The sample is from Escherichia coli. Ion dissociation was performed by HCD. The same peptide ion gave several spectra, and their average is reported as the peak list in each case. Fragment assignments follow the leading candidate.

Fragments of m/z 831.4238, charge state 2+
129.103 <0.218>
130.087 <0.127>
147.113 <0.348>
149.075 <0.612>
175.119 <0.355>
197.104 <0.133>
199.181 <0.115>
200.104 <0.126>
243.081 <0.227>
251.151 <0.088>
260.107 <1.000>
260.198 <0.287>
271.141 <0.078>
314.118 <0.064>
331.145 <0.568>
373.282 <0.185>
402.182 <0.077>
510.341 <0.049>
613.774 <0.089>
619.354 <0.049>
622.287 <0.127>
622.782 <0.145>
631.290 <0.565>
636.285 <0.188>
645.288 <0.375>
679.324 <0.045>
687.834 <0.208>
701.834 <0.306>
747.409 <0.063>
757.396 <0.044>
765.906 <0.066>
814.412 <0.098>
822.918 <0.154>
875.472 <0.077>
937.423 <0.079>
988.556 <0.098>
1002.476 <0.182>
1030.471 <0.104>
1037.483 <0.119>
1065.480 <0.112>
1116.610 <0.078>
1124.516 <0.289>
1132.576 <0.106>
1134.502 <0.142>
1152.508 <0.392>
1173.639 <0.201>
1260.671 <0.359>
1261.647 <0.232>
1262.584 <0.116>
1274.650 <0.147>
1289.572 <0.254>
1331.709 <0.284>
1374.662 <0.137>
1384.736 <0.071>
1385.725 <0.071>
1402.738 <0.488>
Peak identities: 619.35 y5 | 747.41 y6 +Q | 875.47 y7 +Q | 988.56 y8 +L | 1116.61 y9 +Q | 1173.64 y10 +G | 1260.67 y11 +S | 1331.71 y12 +A | 1402.74 y13 +A | 765.91 y14 2+ +Q | 260.11 b2 +MQ | 331.15 b3 +A | 402.18 b4 +A | 1384.74 y13-H2O | 1385.73 y13-NH3 | 757.40 y14-NH3 2+ | 243.08 b2-NH3 | 314.12 b3-NH3 | 822.92 precursor-NH3 2+ | 271.14 QAA internal
Sequence: MQAASGQLQQSHLLK and a sodium ion in place of a proton (+21.982 Da), position not fixed by the fragments (99%)